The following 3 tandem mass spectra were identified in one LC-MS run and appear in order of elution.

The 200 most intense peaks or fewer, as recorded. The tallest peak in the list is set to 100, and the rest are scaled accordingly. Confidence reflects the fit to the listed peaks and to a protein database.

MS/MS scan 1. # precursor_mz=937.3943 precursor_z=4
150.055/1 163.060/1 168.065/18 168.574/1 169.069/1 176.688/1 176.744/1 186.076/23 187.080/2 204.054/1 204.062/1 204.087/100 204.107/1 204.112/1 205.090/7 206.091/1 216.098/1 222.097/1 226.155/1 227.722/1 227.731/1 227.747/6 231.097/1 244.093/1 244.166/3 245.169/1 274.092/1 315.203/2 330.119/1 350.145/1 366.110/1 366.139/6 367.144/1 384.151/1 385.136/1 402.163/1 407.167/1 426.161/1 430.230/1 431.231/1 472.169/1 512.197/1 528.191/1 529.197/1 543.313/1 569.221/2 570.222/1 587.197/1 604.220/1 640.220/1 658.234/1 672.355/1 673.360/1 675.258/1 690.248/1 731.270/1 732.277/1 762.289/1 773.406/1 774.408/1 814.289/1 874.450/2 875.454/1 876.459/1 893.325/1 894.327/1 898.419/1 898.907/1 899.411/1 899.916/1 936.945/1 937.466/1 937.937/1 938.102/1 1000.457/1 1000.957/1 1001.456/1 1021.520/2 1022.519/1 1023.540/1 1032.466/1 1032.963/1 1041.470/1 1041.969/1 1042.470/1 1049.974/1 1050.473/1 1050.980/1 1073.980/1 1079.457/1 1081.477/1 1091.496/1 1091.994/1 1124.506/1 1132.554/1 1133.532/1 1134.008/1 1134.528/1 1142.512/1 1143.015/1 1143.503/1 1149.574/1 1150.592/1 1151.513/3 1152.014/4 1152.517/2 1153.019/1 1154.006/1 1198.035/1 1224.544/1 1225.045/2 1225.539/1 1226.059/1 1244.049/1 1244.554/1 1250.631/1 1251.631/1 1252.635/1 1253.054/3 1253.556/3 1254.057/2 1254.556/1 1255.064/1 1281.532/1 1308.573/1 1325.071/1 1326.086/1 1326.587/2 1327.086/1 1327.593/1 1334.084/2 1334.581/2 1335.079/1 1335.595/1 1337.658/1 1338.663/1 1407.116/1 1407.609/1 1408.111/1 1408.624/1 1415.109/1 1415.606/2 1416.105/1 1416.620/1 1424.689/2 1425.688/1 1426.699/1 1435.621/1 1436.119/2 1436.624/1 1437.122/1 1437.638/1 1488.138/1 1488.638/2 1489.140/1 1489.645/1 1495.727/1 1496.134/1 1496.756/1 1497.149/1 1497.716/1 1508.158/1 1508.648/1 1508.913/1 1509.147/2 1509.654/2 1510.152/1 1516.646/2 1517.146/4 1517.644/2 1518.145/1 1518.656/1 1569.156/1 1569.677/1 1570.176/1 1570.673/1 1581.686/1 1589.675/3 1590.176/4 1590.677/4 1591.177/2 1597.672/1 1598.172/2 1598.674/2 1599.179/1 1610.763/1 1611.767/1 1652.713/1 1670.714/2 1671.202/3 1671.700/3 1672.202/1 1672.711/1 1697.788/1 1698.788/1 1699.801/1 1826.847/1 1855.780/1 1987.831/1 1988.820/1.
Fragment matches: HexNAc-2H2O oxonium = 168.065, HexNAc-2H2O oxonium iso1 = 169.069, HexNAc-H2O oxonium = 186.076, HexNAc-H2O oxonium iso1 = 187.080, HexNAc oxonium = 204.087, HexNAc oxonium iso1 = 205.090, TN internal = 216.098, y2-H2O = 226.155, TE internal = 231.097, NE internal = 244.093, y2 = 244.166, y2 iso1 = 245.169, y3 = 315.203, HexHexNAc oxonium = 366.139, HexHexNAc oxonium iso1 = 367.144, y4 = 430.230, y4 iso1 = 431.231, Hex2HexNAc oxonium = 528.191, Hex2HexNAc oxonium iso1 = 529.197, y5 = 543.313, y7 = 773.406, y7 iso1 = 774.408, y8 = 874.450, y8 iso1 = 875.454, y8 iso2 = 876.459, y9 = 1021.520, y9 iso1 = 1022.519, Y0 2+ = 1049.974, Y0 2+ iso1 = 1050.473, Y0 2+ iso2 = 1050.980, Y1 2+ = 1151.513, Y1 2+ iso1 = 1152.014, Y1 2+ iso2 = 1152.517, Y1 2+ iso3 = 1153.019, Y2 2+ = 1253.054, Y2 2+ iso1 = 1253.556, Y2 2+ iso2 = 1254.057, Y2 2+ iso3 = 1254.556, Y2+Fuc 2+ = 1326.086, Y2+Fuc 2+ iso1 = 1326.587, Y2+Fuc 2+ iso2 = 1327.086, Y2+Fuc 2+ iso3 = 1327.593, Y3 2+ = 1334.084, Y3 2+ iso1 = 1334.581, Y3 2+ iso2 = 1335.079, y12 = 1337.658, y12 iso1 = 1338.663, y13 = 1424.689, y13 iso1 = 1425.688, y13 iso2 = 1426.699
Putative peptide: GTNESDASSTQFTTEIDAPK, glycosylated (about 1648 Da of glycan, composition uncertain) [fairly high]
Precursor neutral mass: 3745.548 Da

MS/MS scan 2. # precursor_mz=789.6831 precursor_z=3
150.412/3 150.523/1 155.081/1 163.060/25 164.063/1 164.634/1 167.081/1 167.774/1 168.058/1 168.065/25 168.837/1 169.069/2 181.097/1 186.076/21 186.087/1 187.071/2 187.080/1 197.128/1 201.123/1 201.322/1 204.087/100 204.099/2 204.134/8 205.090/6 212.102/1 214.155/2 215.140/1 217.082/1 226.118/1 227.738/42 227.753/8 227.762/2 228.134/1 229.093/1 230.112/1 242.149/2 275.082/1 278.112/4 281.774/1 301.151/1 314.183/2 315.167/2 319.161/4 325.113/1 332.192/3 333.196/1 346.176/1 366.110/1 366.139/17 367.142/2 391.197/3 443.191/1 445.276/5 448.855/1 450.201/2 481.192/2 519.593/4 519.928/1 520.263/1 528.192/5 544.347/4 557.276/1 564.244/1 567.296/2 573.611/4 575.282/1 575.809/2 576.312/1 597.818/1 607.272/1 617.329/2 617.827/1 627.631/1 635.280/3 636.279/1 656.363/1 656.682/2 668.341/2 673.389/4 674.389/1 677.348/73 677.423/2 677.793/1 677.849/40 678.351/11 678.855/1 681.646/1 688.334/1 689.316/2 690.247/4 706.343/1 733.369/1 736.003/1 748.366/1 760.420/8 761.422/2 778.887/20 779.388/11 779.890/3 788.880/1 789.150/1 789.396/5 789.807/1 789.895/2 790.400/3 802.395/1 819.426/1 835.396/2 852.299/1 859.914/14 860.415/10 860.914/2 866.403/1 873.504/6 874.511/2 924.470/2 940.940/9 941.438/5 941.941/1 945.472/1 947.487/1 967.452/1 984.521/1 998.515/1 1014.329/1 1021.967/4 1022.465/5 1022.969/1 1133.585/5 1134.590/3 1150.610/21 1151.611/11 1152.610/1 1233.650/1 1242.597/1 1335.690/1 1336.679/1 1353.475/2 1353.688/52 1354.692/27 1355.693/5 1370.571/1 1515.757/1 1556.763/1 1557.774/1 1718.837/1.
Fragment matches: HexNAc-2H2O oxonium = 168.065, HexNAc-2H2O oxonium iso1 = 169.069, HexNAc-H2O oxonium = 186.076, QG internal = 186.087, HexNAc-H2O oxonium iso1 = 187.080, LS internal = 201.123, HexNAc oxonium = 204.087, y2 = 204.134, HexNAc oxonium iso1 = 205.090, LQ-CO internal = 214.155, SE internal = 217.082, NL internal = 228.134, LQ internal = 242.149, b2 = 278.112, y3-H2O = 314.183, y3-NH3 = 315.167, y3 = 332.192, y3 iso1 = 333.196, HexHexNAc oxonium = 366.139, HexHexNAc oxonium iso1 = 367.142, b3 = 391.197, y4 = 445.276, Y2 3+ = 519.593, Y2 3+ iso1 = 519.928, Y2 3+ iso2 = 520.263, Hex2HexNAc oxonium = 528.192, y5 = 544.347, Y3 3+ = 573.611, Y0 2+ = 575.809, Y0 2+ iso1 = 576.312, Y4 3+ = 627.631, y6 = 673.389, y6 iso1 = 674.389, Y1 2+ = 677.348, Y1 2+ iso1 = 677.849, a6 = 678.351, b6-NH3 = 689.316, b6 = 706.343, y7 = 760.420, y7 iso1 = 761.422, Y2 2+ = 778.887, Y2 2+ iso1 = 779.388, Y2 2+ iso2 = 779.890, b7-NH3 = 802.395, Y3 2+ = 859.914, Y3 2+ iso1 = 860.415, Y3 2+ iso2 = 860.914, y8 = 873.504, y8 iso1 = 874.511, Y4 2+ = 940.940, Y4 2+ iso1 = 941.438, Y4 2+ iso2 = 941.941, b8 = 947.487, Y5 2+ = 1021.967, Y5 2+ iso1 = 1022.465, Y5 2+ iso2 = 1022.969, Y0 = 1150.610, Y0 iso1 = 1151.611, Y0 iso2 = 1152.610, Y1 = 1353.688, Y1 iso1 = 1354.692, Y1 iso2 = 1355.693, Y2 = 1556.763, Y2 iso1 = 1557.774, Y3 = 1718.837
Putative peptide: YN[+1216.4229]LSEVLQGK [fairly high]
Molecular formula: C97H159N15O52
Precursor neutral mass: 2366.027 Da

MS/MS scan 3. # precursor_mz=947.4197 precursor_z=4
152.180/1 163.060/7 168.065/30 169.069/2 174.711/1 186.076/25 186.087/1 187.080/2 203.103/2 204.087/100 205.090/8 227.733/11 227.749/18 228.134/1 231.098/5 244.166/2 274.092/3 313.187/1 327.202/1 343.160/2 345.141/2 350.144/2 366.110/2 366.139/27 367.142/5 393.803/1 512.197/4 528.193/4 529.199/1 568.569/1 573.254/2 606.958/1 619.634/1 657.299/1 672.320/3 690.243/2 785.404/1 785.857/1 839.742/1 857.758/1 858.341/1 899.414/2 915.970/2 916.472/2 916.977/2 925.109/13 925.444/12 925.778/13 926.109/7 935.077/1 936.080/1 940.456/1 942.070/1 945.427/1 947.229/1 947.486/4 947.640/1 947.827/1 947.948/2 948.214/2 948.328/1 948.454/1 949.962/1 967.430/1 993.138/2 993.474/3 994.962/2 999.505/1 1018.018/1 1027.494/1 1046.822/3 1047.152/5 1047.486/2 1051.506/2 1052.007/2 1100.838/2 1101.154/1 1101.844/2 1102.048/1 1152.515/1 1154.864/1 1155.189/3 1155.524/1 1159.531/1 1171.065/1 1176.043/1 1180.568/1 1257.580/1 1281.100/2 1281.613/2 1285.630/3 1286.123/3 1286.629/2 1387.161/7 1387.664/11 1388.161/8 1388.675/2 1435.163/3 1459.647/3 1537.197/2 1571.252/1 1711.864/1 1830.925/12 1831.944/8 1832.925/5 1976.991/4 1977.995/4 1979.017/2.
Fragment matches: HexNAc-2H2O oxonium = 168.065, HexNAc-2H2O oxonium iso1 = 169.069, HexNAc-H2O oxonium = 186.076, HexNAc-H2O oxonium iso1 = 187.080, a2 = 203.103, HexNAc oxonium = 204.087, HexNAc oxonium iso1 = 205.090, NL internal = 228.134, b2 = 231.098, IVN internal = 327.202, NLD internal = 343.160, b3 = 345.141, HexHexNAc oxonium = 366.139, HexHexNAc oxonium iso1 = 367.142, Hex2HexNAc oxonium = 528.193, Hex2HexNAc oxonium iso1 = 529.199, b5 = 573.254, b6 = 672.320, b7 = 785.404, Y1 3+ = 925.109, Y1 3+ iso1 = 925.444, Y1 3+ iso2 = 925.778, Y1 3+ iso3 = 926.109, y7 = 940.456, y16 2+ = 949.962, y17 2+ = 999.505, y8 = 1027.494, Y3 3+ = 1046.822, Y3 3+ iso1 = 1047.152, Y3 3+ iso2 = 1047.486, Y4 3+ = 1100.838, Y5 3+ = 1154.864, Y5 3+ iso1 = 1155.189, Y5 3+ iso2 = 1155.524, y10 = 1257.580, Y0 2+ = 1285.630, Y0 2+ iso1 = 1286.123, Y0 2+ iso2 = 1286.629, Y1 2+ = 1387.161, Y1 2+ iso1 = 1387.664, Y1 2+ iso2 = 1388.161, y12 = 1459.647
Putative peptide: TENLDVIVNISDTESWDQHVQK plus an N-glycan near 1216 Da; its composition is open [fairly high]
Precursor neutral mass: 3785.650 Da

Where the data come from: enzyme=trypsin. The spectra were recorded with HCD fragmentation.